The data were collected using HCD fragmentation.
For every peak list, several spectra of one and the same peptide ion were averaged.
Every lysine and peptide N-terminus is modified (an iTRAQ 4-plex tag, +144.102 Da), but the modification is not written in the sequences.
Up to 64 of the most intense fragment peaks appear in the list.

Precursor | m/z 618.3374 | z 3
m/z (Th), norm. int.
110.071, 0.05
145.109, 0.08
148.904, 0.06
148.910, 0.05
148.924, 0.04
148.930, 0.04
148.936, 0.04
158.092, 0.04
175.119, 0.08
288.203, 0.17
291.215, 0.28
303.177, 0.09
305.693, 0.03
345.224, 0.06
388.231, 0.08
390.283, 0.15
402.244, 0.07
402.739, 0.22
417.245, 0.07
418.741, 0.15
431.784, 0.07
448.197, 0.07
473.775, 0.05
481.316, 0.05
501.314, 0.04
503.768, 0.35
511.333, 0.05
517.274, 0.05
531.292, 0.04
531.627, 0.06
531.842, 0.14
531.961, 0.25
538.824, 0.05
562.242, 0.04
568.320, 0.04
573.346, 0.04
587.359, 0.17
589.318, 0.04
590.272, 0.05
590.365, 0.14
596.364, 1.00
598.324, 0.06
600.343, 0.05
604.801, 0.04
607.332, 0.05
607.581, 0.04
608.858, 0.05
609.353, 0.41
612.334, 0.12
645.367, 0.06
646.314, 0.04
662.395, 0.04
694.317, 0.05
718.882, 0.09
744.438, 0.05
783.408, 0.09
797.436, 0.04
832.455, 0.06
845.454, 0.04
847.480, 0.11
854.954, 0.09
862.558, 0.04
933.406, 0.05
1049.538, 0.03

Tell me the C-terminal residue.
Residue: arginine (R).

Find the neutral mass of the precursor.
1851.990 Da, from (m/z − 1.00728) × 3.

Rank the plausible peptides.
1. DKISDSDKDELR | 99%

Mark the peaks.
175.12 = y(1)+; 288.20 = y(2)+; 417.25 = y(3)+; 402.74 = y(5)++; 503.77 = y(7)++; 604.80 = y(9)++; 797.44 = y(11)++; 531.96 = y(11)+++; 847.48 = b(5)+; 1049.54 = b(7)+; 718.88 = b(9)++; 783.41 = b(10)++; 158.09 = y(1)-NH3+; 612.33 = parent-H2O+++; 517.27 = int KDE; 145.11 = intact tag